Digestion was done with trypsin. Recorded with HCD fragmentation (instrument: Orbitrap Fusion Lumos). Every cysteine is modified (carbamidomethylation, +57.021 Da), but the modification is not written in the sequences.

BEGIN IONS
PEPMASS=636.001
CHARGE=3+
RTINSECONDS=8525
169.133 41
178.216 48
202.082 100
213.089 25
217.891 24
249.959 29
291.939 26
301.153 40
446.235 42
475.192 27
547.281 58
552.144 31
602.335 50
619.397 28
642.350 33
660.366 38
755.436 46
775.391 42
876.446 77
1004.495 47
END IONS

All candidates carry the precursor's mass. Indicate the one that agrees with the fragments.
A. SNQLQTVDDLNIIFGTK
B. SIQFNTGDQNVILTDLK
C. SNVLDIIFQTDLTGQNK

C fits best. Matched b and y ions per candidate: 1 for A, 0 for B and 10 for C.

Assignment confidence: high
Annotation: b2 = 202.082, b3 = 301.153, y4 = 446.235, y5 = 547.281, b6 = 642.350, y6 = 660.366, b7 = 755.436, y7 = 775.391, y8 = 876.446, y9 = 1004.495